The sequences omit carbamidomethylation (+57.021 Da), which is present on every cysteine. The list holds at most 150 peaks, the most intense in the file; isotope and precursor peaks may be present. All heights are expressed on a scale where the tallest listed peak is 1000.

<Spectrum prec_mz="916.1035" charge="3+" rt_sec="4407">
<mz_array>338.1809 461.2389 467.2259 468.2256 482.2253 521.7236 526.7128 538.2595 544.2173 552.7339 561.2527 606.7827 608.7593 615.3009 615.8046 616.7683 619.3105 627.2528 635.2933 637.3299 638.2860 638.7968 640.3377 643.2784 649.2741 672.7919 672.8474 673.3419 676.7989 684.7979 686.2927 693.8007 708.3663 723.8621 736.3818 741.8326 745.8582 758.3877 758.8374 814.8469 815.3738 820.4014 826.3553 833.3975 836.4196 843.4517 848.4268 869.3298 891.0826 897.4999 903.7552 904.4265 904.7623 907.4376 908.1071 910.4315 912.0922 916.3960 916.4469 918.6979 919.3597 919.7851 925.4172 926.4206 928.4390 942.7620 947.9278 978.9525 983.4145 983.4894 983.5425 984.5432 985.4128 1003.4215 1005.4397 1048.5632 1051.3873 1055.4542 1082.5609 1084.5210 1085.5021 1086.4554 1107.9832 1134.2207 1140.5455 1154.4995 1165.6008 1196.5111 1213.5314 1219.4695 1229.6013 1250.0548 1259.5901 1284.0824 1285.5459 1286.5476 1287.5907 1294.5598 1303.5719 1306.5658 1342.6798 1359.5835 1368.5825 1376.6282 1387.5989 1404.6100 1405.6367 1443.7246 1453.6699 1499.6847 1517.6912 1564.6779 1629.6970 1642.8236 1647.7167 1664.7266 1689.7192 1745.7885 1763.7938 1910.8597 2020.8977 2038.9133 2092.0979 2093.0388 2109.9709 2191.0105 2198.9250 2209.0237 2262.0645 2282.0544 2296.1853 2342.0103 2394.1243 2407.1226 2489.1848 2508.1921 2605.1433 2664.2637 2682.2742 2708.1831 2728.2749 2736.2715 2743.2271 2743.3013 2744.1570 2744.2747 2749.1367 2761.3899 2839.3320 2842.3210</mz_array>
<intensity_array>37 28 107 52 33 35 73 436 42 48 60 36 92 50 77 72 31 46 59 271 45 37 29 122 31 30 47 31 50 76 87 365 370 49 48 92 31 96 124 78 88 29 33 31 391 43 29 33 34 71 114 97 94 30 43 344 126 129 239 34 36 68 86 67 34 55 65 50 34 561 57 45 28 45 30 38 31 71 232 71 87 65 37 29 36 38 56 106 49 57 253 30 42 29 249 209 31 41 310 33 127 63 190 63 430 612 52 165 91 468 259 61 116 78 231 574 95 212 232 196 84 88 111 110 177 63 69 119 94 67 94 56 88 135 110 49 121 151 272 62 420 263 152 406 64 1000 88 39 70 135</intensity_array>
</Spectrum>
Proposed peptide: QQSHYGGSGTTQATIM(ox)VFQAVAEYR, 0.99
Chemical formula: C118H180N34O40S
Monoisotopic mass: 2745.2817 Da
Mass error: +2.5 ppm
Bond coverage: 14 of 24
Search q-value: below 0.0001
Precursor neutral mass: 2745.289 Da
Assigned peaks: 338.1809 (y2); 461.2389 (int. TIM(ox)V); 467.2259 (y3); 468.2256 (y3 M+1); 538.2595 (y4); 544.2173 (b11-NH3(2+)); 552.7339 (b11(2+)); 606.7827 (y10-NH3(2+)); 615.3009 (y10(2+)); 616.7683 (b12(2+)); 619.3105 (y5-H2O); 627.2528 (b5-NH3); 637.3299 (y5); 643.2784 (b13-H2O(2+)); 693.8007 (b14-H2O(2+)); 708.3663 (y6); 836.4196 (y7); 910.4315 (prec-NH3(3+)); 983.4894 (y8); 985.4128 (b10-H2O); 1003.4215 (b10); 1082.5609 (y9); 1086.4554 (b11-H2O); 1140.5455 (b22(2+)); 1165.6008 (y10-CH4SO); 1229.6013 (y10); 1285.5459 (b13-H2O); 1286.5476 (b13-H2O M+1); 1303.5719 (b13); 1342.6798 (y11); 1387.5989 (b14-NH3); 1404.6100 (b14); 1443.7246 (y12); 1499.6847 (b15-H2O); 1517.6912 (b15); 1642.8236 (y14); 1647.7167 (b16-NH3); 1664.7266 (b16); 1745.7885 (b17-H2O); 1763.7938 (b17); 1910.8597 (b18); 2020.8977 (b19-H2O); 2038.9133 (b19); 2109.9709 (b20); 2191.0105 (b21-H2O); 2209.0237 (b21); 2262.0645 (b22-H2O)

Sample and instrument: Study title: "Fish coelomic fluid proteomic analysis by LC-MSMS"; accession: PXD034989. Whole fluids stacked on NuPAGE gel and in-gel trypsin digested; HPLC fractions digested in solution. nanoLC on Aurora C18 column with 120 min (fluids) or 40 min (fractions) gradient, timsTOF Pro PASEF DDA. Peptides were generated by digestion with trypsin. Instrument: timsTOF Pro.